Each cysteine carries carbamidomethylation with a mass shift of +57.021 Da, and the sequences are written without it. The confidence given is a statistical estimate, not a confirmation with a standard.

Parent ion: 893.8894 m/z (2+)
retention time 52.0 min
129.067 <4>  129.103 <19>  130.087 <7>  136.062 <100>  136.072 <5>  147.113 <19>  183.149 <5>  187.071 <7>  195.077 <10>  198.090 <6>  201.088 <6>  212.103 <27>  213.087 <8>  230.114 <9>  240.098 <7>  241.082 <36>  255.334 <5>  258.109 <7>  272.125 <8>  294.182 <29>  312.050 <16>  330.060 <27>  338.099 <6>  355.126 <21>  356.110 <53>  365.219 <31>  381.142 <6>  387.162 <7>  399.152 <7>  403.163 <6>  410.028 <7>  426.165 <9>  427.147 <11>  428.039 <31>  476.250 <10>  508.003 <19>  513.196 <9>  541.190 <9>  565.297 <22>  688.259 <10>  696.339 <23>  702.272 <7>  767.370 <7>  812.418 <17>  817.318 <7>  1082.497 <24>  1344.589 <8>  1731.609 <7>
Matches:
#1 QEDANFSNNAMAEAFK (prob. 99%)
Modified residues: none
Calculated mass: 1785.7628 Da
Precursor mass error: +0.8 ppm
Share of listed intensity explained: 54%
Bond coverage: 8 of 15
Ion assignments:
129.103  y1-H2O+
130.087  y1-NH3+
147.113  y1+
187.071  int(DA)
201.088  int(AE)
230.114  a2+
240.098  b2-H2O+
241.082  b2-NH3+
258.109  b2+
272.125  int(AEA)
294.182  y2+
355.126  b3-H2O+
356.110  b3-NH3+
365.219  y3+
387.162  int(SNNA)
403.163  int(AMAE)
426.165  b4-H2O+
427.147  b4-NH3+
476.250  y4-H2O+
541.190  b5-NH3+
565.297  y5+
688.259  b6-NH3+
696.339  y6+
767.370  y7+
1082.497  y10+

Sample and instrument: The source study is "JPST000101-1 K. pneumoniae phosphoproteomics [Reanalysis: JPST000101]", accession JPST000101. The material is from Klebsiella pneumoniae. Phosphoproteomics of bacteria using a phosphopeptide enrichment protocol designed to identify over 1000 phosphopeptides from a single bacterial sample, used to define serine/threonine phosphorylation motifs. Sample conditions: extract: phosphopeptide enrichment. The proteins had been digested by trypsin. Acquired on TripleTOF 5600.